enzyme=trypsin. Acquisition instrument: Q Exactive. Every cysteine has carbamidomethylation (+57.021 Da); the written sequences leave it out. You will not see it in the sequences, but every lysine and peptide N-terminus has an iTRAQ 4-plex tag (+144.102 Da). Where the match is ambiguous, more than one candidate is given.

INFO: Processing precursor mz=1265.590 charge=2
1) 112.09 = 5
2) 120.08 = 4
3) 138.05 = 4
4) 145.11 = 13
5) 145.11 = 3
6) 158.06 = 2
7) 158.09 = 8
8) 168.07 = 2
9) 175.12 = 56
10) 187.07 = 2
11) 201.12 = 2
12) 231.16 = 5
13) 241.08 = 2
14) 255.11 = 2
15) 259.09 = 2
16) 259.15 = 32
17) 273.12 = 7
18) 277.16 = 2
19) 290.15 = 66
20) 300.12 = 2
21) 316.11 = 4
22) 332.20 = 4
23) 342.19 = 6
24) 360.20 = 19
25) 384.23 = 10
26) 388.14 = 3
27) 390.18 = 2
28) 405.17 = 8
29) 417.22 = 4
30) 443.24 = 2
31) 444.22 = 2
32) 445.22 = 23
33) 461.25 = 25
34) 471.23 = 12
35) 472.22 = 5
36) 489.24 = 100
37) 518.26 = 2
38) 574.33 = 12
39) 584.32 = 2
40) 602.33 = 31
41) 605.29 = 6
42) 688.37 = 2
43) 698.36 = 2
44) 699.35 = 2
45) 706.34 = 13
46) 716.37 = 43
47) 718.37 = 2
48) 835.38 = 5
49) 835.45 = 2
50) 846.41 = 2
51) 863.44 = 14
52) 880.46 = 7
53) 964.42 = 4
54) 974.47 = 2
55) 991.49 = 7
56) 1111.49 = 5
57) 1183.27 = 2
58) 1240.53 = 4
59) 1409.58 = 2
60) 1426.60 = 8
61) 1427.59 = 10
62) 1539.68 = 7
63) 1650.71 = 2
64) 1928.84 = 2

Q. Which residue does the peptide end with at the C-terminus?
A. R, that is, arginine.

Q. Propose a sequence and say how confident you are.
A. NTEINFQLGEEFEETSIDDR [very strong]

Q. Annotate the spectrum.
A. imm R-17 112.09, imm F 120.08, intact tag 145.11, y1-17 158.09, y1 175.12, internal GE 187.07, internal SI 201.12, a1 231.16, internal EE-18 241.08, internal EE 259.09, b1 259.15, y2-17 273.12, y2 290.15, internal GEE 316.11, a2 332.20, b2-18 342.19, b2 360.20, y3-17 388.14, internal NFQ 390.18, y3 405.17, a3 461.25, b3-18 471.23, b3-17 472.22, b3 489.24, y4 518.26, a4 574.33, b4-18 584.32, b4 602.33, y5 605.29, a5 688.37, b5-18 698.36, b5-17 699.35, y6 706.34, b5 716.37, y7 835.38, a6 835.45, b6-17 846.41, b6 863.44, y8 964.42, b7-17 974.47, b7 991.49, y9 1111.49, y10 1240.53, y12-17 1409.58, y12 1426.60, y12 13C 1427.59, y13 1539.68, y14-17 1650.71, y16 1928.84

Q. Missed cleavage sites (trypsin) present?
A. The peptide contains none.